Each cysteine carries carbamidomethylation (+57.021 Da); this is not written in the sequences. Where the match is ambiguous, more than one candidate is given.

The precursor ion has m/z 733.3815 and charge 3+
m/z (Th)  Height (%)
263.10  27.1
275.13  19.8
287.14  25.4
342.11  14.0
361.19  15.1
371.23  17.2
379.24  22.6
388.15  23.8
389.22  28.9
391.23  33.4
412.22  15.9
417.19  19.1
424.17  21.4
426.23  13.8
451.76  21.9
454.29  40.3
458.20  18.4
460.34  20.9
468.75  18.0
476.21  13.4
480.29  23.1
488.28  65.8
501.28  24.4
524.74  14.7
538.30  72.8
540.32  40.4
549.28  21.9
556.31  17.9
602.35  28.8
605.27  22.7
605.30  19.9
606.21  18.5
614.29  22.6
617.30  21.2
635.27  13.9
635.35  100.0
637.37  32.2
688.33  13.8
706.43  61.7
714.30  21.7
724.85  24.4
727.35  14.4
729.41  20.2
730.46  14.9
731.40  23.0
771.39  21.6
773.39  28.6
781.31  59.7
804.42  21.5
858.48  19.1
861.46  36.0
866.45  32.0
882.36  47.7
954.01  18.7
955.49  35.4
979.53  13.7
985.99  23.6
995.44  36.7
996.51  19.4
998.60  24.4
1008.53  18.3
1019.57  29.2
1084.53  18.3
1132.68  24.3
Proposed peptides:
1. KYLSDILSVLALTM(+15.99)SADGER: 90%
Formula: C95H160N24O33S
Theoretical neutral mass: 2197.1300 Da
Precursor mass error: -3.3 ppm
Intensity explained: 20%
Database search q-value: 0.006
Neutral mass: 2197.123 Da
Peak assignments:
476.21 y(4)
781.31 y(7)
882.36 y(8)
995.44 y(9)
954.01 y(18)^2
1019.57 b(9)
1132.68 b(10)
602.35 b(11)^2
458.20 y(4)-H2O
524.74 y(10)-H2O^2
451.76 b(8)-H2O^2
501.28 b(9)-H2O^2

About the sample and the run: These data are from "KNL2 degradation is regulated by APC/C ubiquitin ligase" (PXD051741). Origin (species): Arabidopsis thaliana. The sample was digested using trypsin. Analysis was carried out on maXis.